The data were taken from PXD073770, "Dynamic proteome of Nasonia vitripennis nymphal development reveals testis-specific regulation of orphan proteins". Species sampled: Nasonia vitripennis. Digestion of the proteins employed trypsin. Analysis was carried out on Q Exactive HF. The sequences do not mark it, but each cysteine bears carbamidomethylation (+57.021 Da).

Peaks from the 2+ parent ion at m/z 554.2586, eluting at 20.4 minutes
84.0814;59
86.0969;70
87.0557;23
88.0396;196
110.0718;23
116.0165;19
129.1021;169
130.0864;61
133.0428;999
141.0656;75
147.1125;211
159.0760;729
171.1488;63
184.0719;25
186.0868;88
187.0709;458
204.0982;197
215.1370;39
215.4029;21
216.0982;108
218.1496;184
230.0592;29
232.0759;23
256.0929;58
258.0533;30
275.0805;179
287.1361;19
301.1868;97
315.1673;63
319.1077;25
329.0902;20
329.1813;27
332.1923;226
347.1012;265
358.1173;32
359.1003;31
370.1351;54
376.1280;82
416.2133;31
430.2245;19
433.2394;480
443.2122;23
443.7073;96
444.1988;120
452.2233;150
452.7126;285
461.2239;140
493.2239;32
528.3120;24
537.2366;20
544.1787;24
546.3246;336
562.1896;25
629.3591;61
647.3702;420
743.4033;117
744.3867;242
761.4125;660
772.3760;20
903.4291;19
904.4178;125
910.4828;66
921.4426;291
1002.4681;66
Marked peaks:
m/z 147.1125: y1
m/z 218.1496: y2
m/z 332.1923: y3
m/z 433.2394: y4
m/z 546.3246: y5
m/z 647.3702: y6
m/z 761.4125: y7
m/z 921.4426: y8
m/z 461.2239: y8 2+
m/z 187.0709: b2
m/z 347.1012: b3
m/z 562.1896: b5
m/z 129.1021: y1-H2O
m/z 130.0864: y1-NH3
m/z 315.1673: y3-NH3
m/z 416.2133: y4-NH3
m/z 528.3120: y5-H2O
m/z 629.3591: y6-H2O
m/z 743.4033: y7-H2O
m/z 744.3867: y7-NH3
m/z 903.4291: y8-H2O
m/z 904.4178: y8-NH3
m/z 452.2233: y8-H2O 2+
m/z 452.7126: y8-NH3 2+
m/z 329.0902: b3-H2O
m/z 544.1787: b5-H2O
m/z 88.0396: a1
m/z 159.0760: a2
m/z 319.1077: a3
m/z 186.0868: int NA
m/z 215.1370: int TL
m/z 216.0982: int NT
m/z 232.0759: int AC
m/z 275.0805: int CN
m/z 287.1361: int TNA
m/z 329.1813: int NTL
m/z 358.1173: int CNT-H2O
m/z 376.1280: int CNT
m/z 84.0814: imm. K-NH3
m/z 86.0969: imm. L/I
m/z 87.0557: imm. N
m/z 133.0428: imm. C(cam)
Interpretation: DACNTLTNAK (high, 99%)
Modifications: only the fixed ones
Chemical formula: C43H74N14O18S
Calculated monoisotopic mass: 1106.5026 Da
Cleavages seen: 8 of 9
Source protein: MD-2-related lipid-recognition domain-containing protein (A0A7M7QFE0)
Residues the ladder does not order: D1-A2